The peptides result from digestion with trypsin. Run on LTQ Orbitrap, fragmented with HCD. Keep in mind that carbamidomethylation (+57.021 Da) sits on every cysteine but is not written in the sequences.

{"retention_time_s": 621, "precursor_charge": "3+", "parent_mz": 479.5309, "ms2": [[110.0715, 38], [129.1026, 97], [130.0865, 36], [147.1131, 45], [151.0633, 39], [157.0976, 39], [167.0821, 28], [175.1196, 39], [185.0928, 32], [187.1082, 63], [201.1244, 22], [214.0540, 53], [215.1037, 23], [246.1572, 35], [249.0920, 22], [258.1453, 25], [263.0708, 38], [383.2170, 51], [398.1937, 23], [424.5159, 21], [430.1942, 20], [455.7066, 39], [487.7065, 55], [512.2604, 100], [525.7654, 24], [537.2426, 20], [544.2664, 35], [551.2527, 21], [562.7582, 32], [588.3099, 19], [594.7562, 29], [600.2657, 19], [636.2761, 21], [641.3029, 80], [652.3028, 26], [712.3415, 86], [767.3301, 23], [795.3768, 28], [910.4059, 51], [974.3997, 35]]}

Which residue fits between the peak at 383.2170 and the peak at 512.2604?
The two peaks differ by 129.0434; this matches glutamate (E), residue mass 129.0426.

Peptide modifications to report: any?
Yes. Modification(s): oxidation on M2 and oxidation on M6.

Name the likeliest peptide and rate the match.
TM[Oxidation]DVDM[Oxidation]AEEHAR
Reliability: 99%

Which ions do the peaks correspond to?
110.07 is Imm-H, 175.12 is y1+, 185.09 is b2-CH4SO+, 246.16 is y2+, 249.09 is b2+, 383.22 is y3+, 398.19 is y7-CH4SO++, 430.19 is y7++, 455.71 is y8-CH4SO++, 487.71 is y8++, 512.26 is y4+, 537.24 is y9++, 562.76 is y10-CH4SO++, 594.76 is y10++, 641.30 is y5+, 712.34 is y6+, 795.38 is y7-CH4SO+, 910.41 is y8-CH4SO+, 974.40 is y8+

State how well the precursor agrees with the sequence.
With a calculated m/z of 479.5309, the error comes to +0.1 ppm.

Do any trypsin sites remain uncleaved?
Missed cleavages: none.

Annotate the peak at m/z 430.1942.
m/z 430.1942 is due to y7++, that is, the last 7 residues (MAEEHAR), charge 2+.

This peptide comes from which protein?
Melanoma-associated antigen D4 (MAGED4, Q96JG8), residues 618 to 629.